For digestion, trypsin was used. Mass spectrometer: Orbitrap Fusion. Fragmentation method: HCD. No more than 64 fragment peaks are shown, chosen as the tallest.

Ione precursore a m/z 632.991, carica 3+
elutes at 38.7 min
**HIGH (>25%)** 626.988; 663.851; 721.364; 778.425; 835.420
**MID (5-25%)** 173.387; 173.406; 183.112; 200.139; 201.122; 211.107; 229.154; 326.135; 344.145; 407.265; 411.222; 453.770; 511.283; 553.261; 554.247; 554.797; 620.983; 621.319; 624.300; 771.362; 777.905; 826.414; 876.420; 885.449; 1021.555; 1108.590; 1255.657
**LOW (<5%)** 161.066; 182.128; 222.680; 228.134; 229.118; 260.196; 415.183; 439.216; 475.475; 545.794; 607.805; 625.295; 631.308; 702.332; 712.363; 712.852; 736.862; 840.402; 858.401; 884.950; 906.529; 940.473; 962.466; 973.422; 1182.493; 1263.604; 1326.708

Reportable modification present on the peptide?
Yes. To be listed: deamidation on N9.

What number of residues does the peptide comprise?
Residue count: 16.

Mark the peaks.
  626.99 p-H2O 3+
  721.36 y12 2+
  835.42 y14 2+
  663.85 y11 2+
  1108.59 y9
  554.80 y9 2+
  1021.56 y8
  777.91 y13 2+
  200.14 a2
  624.30 b6-H2O
  1255.66 y10
  511.28 y8 2+
  201.12 DL-CO internal
  326.14 b3-NH3
  771.36 b7-H2O
  344.15 DLD internal
  554.25 b5-NH3
  826.41 y14-H2O 2+
  453.77 y7 2+
  407.27 y3
  553.26 b5-H2O
  211.11 b2-NH3
  712.36 y12-H2O 2+
  906.53 y7
  884.95 y15 2+
  545.79 y9-H2O 2+
  229.12 DL internal
  439.22 b4-NH3
  712.85 y12-NH3 2+
  858.40 b8-H2O
  260.20 y2
  973.42 b9-H2O
  415.18 DLDA internal
  607.81 b11-H2O 2+
  228.13 b2

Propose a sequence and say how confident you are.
{"QVDLDAFSN(deam)KIEEFLK": "very high, 99%"}

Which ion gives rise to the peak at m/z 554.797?
The ion at m/z 554.797 is y9 2+, corresponding to the last 9 residues (SNKIEEFLK), charge 2+.

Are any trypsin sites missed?
The sequence shows 1: after K10.

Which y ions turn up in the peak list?
y2, y3, y7, y8, y9, y10, y11, y12, y13, y14 and y15.